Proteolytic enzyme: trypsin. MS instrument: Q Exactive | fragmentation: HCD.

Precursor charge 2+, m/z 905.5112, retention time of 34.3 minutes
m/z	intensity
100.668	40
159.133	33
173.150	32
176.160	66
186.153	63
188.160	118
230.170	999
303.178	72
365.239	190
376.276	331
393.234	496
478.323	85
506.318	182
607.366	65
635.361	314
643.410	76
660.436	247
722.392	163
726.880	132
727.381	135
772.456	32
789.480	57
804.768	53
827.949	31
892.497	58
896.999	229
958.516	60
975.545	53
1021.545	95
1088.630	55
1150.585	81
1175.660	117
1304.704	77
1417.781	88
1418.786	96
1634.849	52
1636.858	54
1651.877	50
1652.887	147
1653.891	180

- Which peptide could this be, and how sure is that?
  [TMT6plex]-YLESLGEEQRK[TMT6plex]
Estimated confidence: 0.99
Other contenders: nothing close

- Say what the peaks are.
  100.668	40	n/a
159.133	33	n/a
173.150	32	n/a
176.160	66	n/a
186.153	63	n/a
188.160	118	n/a
230.170	999	intact tag
303.178	72	n/a
365.239	190	a1
376.276	331	y1
393.234	496	b1
478.323	85	a2
506.318	182	b2
607.366	65	a3
635.361	314	b3
643.410	76	y3-NH3
660.436	247	y3
722.392	163	b4
726.880	132	n/a
727.381	135	n/a
772.456	32	y4-NH3
789.480	57	y4
804.768	53	n/a
827.949	31	n/a
892.497	58	b6
896.999	229	parent-NH3^2+
958.516	60	y6-NH3
975.545	53	y6
1021.545	95	b7
1088.630	55	y7
1150.585	81	b8
1175.660	117	y8
1304.704	77	y9
1417.781	88	y10
1418.786	96	y10 M+1
1634.849	52	n/a
1636.858	54	n/a
1651.877	50	n/a
1652.887	147	n/a
1653.891	180	n/a

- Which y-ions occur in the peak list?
  y1, y3, y4, y6, y7, y8, y9 and y10.

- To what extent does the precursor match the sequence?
  m/z calculated: 905.5092. Resulting error: +2.2 ppm.